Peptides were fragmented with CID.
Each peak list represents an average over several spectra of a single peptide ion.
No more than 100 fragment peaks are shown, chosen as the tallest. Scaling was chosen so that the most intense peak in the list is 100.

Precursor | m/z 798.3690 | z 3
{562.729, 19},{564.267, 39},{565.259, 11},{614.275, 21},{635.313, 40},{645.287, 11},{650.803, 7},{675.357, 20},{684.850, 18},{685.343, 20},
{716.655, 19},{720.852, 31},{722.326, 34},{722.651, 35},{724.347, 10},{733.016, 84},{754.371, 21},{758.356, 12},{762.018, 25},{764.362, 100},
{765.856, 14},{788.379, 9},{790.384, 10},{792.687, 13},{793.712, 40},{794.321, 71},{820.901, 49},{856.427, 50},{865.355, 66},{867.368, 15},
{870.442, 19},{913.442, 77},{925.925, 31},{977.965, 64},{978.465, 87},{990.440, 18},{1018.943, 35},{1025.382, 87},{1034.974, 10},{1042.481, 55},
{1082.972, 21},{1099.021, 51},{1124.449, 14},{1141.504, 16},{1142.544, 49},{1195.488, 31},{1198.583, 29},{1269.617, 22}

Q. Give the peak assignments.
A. 564.267 y4; 794.321 y6; 865.355 y7; 1025.382 y8; 1124.449 y9; 562.729 y9²⁺; 1195.488 y10; 925.925 y16²⁺; 990.440 y17²⁺; 1018.943 y18²⁺; 1082.972 y19²⁺; 722.326 y19³⁺; 614.275 b6; 1198.583 b11; 1269.617 b12; 635.313 b12²⁺; 684.850 b13²⁺; 792.687 p-NH3³⁺; 685.343 b13²⁺ M+1; 722.651 y19³⁺ M+1

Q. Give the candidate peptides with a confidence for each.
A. IDQGEADDKIIAVC[Carbamidomethyl]ADDPEYR
Estimated confidence: secure
Not ruled out: -